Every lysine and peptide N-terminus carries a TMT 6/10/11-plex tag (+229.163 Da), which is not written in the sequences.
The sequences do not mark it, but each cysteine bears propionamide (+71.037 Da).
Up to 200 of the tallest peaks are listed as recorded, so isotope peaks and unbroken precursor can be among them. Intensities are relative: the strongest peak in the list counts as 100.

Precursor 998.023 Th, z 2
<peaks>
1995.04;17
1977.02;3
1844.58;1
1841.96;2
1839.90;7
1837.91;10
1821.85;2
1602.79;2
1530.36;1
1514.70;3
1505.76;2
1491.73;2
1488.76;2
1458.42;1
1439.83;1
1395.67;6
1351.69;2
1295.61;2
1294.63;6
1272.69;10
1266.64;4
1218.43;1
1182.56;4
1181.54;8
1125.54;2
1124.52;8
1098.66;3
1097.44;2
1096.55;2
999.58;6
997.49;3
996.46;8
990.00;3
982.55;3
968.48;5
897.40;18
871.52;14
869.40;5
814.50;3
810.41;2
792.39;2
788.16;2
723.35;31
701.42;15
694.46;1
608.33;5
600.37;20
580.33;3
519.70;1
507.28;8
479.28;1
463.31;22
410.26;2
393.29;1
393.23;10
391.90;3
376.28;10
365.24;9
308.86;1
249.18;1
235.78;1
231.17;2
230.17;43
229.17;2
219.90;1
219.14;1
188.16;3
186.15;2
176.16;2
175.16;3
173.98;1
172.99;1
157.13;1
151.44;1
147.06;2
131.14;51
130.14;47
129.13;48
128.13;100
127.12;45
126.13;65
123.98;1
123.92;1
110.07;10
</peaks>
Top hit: YNTDCVQGLTHSK
Confidence in the match: near certain
Chemical formula: C80[13C]8H141N21[15N]2O27S; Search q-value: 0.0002; Protein match: Sodium/potassium-transporting ATPase subunit alpha-3 (Atp1a3, Q6PIC6); Species: Mus musculus; Measured neutral mass: 1994.031 Da
Peak labels: y1+ (376.28); y2+ (463.31); y3+ (600.37); y4+ (701.42); y5+ (814.50); y6+ (871.52); y8+ (1098.66); y9+ (1272.69); y11+ (1488.76); b1+ (393.23); b2+ (507.28); b3+ (608.33); b4+ (723.35); b5+ (897.40); b7+ (1124.52); b8+ (1181.54); b9+ (1294.63); b10+ (1395.67); y7-NH3+ (982.55); a1+ (365.24); a2+ (479.28); a3+ (580.33); a5+ (869.40); a9+ (1266.64); prec+ (1995.04); imm. H (110.07); tag ion (230.17); reporter (126.13); reporter (127.12); reporter (128.13); reporter (129.13); reporter (130.14); reporter (131.14); tag ion iso1 (231.17)

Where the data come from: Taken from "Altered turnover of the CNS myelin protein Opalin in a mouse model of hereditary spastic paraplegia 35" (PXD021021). The material is from Mus musculus. Sample conditions: material: brain myelin; mixed conditions: wild type and FA2H knockout at 6, 13 and 17 months. The digestion used trypsin. Run on LTQ Orbitrap Velos. The software merged each recognised isotope cluster into one peak at charge 1.